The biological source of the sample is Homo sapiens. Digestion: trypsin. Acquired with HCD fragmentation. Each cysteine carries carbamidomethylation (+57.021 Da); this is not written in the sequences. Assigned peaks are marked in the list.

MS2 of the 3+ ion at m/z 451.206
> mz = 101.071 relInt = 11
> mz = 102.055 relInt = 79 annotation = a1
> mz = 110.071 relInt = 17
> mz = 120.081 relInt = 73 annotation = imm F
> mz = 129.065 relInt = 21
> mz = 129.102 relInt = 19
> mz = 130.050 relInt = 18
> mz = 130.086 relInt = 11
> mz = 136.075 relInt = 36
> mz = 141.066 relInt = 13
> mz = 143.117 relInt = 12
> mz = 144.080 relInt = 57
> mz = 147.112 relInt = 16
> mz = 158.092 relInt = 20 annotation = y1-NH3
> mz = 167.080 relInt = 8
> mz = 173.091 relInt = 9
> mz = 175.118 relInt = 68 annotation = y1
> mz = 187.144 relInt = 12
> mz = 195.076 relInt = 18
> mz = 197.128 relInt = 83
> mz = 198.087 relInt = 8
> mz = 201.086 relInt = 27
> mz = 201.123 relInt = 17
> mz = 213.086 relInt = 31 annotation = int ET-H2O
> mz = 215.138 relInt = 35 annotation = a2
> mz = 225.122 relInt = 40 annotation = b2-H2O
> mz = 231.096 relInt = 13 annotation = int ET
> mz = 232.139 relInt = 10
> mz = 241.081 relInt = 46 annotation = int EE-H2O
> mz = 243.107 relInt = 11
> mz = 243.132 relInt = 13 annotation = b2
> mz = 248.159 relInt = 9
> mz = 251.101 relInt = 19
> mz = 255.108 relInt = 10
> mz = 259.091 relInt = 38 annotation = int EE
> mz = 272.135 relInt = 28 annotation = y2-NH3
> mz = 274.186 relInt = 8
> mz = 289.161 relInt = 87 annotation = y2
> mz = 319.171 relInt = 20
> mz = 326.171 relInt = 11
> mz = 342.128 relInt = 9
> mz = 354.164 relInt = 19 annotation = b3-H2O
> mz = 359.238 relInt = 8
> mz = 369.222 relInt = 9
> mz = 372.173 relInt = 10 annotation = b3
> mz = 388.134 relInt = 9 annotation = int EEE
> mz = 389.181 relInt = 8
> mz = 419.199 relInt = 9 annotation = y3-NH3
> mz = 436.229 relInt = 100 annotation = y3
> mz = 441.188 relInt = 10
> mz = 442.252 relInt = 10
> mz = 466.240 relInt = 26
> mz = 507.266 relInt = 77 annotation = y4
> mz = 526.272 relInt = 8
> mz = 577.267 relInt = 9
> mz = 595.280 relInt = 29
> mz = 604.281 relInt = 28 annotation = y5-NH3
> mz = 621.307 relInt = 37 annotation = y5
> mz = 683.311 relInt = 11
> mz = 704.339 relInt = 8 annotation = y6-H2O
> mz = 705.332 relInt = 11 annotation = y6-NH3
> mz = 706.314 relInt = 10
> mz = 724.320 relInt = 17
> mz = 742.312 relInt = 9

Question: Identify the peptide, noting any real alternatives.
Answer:
  ELEEETNAFNR 90%

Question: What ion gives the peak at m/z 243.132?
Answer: That peak, m/z 243.132, is b2: the first 2 residues (EL), charge 1+.

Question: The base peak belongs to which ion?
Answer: The ion y3 gives the peak at m/z 436.229; it corresponds to the last 3 residues (FNR), charge 1+.

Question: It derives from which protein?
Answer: Septin-8 (SEPTIN8, Q92599), residues 390 to 400.